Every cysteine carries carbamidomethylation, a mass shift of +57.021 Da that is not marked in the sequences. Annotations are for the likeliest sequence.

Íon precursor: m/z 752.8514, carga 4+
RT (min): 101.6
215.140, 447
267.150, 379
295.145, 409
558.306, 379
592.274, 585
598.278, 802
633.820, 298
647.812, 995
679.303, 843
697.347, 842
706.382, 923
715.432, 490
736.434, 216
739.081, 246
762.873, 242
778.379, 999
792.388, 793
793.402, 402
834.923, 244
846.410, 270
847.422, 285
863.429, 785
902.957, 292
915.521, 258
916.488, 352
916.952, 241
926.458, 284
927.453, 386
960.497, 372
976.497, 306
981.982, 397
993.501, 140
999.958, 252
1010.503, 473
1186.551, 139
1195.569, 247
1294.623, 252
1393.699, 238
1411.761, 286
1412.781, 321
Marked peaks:
y5 592.274
y6 +S 679.303
y7 +L 792.388
y8 +A 863.429
y9 +F 1010.503
b9 993.501
b11 +SD 1195.569
b11++ 598.278
b12 +V 1294.623
b12++ 647.812
b13 +V 1393.699
b13++ 697.347
b14++ +M 762.873
b19++ 999.958
y8-NH3 846.410
int LT 215.140
Candidate: SLTGHNHFVSDVVMSSDGQFALSGSWDK (prob. 90%)
Modified residues: none | Elemental formula: C131H194N36O44S | Share of listed intensity explained: 48% | Backbone bonds with an ion: 10 of 27 | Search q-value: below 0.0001 | Protein match: Small ribosomal subunit protein RACK1 (NEMVEDRAFT_v1g167953, A7S9A5) | Protein positions: 58-85 | Taxon: Nematostella vectensis | Order not shown by the fragments: S1-V9, S10-D11, S15-Q19, G24-K28

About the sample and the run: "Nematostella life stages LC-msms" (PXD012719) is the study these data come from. The sample was obtained from Nematostella vectensis. Cleavage enzyme: trypsin. Run on Q Exactive, fragmented with HCD.